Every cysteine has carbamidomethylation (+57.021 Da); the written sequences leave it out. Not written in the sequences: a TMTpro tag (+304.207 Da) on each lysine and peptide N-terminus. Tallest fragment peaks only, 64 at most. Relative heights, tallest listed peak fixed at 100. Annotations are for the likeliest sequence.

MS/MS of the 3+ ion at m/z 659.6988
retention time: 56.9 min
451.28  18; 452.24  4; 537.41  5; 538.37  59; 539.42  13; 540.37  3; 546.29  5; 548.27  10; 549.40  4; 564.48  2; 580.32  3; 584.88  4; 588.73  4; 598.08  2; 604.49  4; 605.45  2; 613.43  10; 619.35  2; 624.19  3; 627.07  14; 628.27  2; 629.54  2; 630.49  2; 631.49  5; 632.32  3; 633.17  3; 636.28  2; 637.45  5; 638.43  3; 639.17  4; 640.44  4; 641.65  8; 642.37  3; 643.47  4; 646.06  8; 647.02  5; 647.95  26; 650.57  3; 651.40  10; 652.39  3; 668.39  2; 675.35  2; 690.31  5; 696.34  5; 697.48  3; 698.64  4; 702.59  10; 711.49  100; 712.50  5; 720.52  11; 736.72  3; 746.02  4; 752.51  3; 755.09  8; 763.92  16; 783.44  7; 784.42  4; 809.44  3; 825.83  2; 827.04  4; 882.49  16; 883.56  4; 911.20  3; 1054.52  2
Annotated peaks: 451.28: y1, 538.37: y2, 651.40: y3, 752.51: y4, 809.44: y5, 548.27: y8 2+, 668.39: b3, 783.44: b4, 882.49: b5, 1054.52: b7, 613.43: b9 2+, 720.52: b11 2+, 763.92: b12 2+, 711.49: b11-H2O 2+, 640.44: a3, 452.24: y1 isotope, 539.42: y2 isotope, 652.39: y3 isotope, 883.56: b5 isotope
Sequence: SLYDVDGNGTISK
Reliability: confident
Other possibilities: nothing close
PTMs: only the fixed ones; Theoretical neutral mass: 1976.0712 Da; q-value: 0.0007; Organism: Homo sapiens; Precursor neutral mass: 1976.075 Da; Specificity: one end was not made by the enzyme; Order not fixed by the main ion series: S1-Y3, D6-G7

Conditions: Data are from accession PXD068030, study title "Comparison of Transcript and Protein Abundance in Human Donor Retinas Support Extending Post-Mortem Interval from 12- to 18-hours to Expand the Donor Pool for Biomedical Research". Origin (species): Homo sapiens. Sample details: material: retina (macular punch inferior to fovea); mixed in multiplex: post-mortem interval 12 h and 18 h, 7 donors; fraction: high pH fraction 24% acetonitrile. Digestion protease: trypsin. Instrument: Orbitrap Eclipse; fragmentation: CID. Low-resolution MS/MS; allow 0.5 m/z on fragment masses.